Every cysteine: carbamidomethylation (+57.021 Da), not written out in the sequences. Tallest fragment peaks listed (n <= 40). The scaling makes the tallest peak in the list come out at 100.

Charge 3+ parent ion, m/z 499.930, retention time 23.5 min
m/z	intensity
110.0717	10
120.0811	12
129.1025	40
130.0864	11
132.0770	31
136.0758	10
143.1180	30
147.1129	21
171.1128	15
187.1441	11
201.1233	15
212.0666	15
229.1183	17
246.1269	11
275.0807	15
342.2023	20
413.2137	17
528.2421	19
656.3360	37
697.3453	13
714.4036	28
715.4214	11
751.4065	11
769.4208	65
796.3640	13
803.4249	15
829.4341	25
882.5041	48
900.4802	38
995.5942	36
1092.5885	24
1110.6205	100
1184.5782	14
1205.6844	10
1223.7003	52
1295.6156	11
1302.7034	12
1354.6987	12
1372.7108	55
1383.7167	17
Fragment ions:
147.1129	y1 +K
413.2137	y3 +HE
528.2421	y4 +D
656.3360	y5 +K
769.4208	y6 +I
882.5041	y7 +I
995.5942	y8 +L
1110.6205	y9 +D
1223.7003	y10 +L
275.0807	b2 +NC
129.1025	y1-H2O
130.0864	y1-NH3
751.4065	y6-H2O
1205.6844	y10-H2O
201.1233	internal-LD-CO
229.1183	internal-LD
342.2023	internal-LDL
110.0717	Imm-H
Peptide: NCLDLIIKDHEK [very high, 99%]
Modified residues: only the fixed ones
Elemental formula: C64H108N18O21S
Share of listed intensity explained: 56%
Cleavages seen: 9 of 11
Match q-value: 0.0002
Source protein: Hemerythrin hhe cation binding subfamily protein (ACA1_272250, L8HFD2)
Protein's organism: Acanthamoeba castellanii
Residues the ladder does not order: N1-C2, H10-E11

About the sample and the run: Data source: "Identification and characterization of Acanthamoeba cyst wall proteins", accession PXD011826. The sample is from Acanthamoeba castellanii str. Neff. Experimental condition: strain: Neff; material: purified mature cyst walls. Enzyme used for proteolysis: trypsin.